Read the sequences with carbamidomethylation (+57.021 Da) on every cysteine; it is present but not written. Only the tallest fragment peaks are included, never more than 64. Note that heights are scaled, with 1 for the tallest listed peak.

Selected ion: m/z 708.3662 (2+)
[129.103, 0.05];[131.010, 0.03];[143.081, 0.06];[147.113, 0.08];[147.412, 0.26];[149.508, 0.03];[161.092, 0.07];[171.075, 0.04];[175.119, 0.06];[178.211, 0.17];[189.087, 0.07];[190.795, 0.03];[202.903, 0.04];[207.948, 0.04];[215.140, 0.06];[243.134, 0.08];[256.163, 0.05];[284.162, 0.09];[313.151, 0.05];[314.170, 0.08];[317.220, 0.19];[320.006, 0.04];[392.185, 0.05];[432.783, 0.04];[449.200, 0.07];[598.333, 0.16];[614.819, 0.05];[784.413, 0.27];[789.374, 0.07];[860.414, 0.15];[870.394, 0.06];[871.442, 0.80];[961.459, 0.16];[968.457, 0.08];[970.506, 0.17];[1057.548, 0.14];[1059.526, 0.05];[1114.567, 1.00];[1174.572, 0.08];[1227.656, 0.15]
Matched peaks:
y1 +K 147.113
y3 +AV 317.220
y6 +GSH 598.333
y7 +W 784.413
y8 +S 871.442
y9 +V 970.506
y10 +S 1057.548
y11 +G 1114.567
y12 +I 1227.656
b2 +ST 189.087
y1-H2O 129.103
b2-H2O 171.075
b3-H2O 284.162
a2 161.092
TI internal 215.140
Peptide: STIGSVSWGSHAVK [0.99]
Chemical formula: C62H98N18O20 | Precursor mass error: -1.9 ppm | Bonds covered: 9 of 13 | Protein match: Gamma-tubulin complex component 3 homolog isoform X1 (LOC113492718, A0A7E5VCX4) | Neutral mass: 1414.718 Da

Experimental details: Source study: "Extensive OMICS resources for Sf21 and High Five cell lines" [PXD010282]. Species in the dataset: Spodoptera frugiperda and Trichoplusia ni. The protease here was trypsin. Fragments with a clear isotope pattern were recalculated as singly charged ions.